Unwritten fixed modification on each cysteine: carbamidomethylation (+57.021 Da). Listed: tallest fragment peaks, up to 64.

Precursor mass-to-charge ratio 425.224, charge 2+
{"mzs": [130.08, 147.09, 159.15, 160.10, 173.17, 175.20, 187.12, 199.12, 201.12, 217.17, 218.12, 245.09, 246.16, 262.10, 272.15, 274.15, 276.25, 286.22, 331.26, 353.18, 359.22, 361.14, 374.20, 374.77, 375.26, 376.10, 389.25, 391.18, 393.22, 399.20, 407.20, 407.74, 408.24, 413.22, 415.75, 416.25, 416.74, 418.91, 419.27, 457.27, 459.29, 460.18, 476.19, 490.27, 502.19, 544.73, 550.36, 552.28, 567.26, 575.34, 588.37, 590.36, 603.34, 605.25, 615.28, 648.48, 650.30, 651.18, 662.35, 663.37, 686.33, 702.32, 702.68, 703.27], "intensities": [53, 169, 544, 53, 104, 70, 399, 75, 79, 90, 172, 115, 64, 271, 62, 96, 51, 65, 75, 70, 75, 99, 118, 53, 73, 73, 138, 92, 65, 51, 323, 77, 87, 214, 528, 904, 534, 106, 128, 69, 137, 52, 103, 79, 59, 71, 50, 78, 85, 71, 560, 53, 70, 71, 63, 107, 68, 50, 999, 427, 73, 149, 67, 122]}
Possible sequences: {"FNEQIAK": 0.99}
Calculated mass: 848.4392 Da
Intensity explained: 31%
Cleavages seen: 6 of 6
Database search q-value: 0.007
Protein: Heterokaryon incompatibility domain-containing protein (AB1Y20_020064, A0AB34JSL2)
Organism: Prymnesium parvum
Precursor neutral mass: 848.433 Da
Order not shown by the fragments: none
Assignments: 147.09: y1 | 218.12: y2 | 331.26: y3 | 459.29: y4 | 588.37: y5 | 702.32: y6 | 262.10: b2 | 391.18: b3 | 130.08: y1-NH3 | 201.12: y2-NH3 | 245.09: b2-NH3 | 374.20: b3-NH3 | 502.19: b4-NH3 | 615.28: b5-NH3 | 686.33: b6-NH3 | 416.25: precursor-H2O^2 | 460.18: y4 isotope

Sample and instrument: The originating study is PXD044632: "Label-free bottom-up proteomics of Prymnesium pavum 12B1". organism=Prymnesium parvum. Sample conditions: strain: 12B1; material: lyophilized cell pellet; extract: tryptic peptides (urea/SDS lysate). Proteolysis was carried out with trypsin. Which instrument and fragmentation? Orbitrap Fusion and CID. MS2 resolution: low (0.5 m/z tolerance).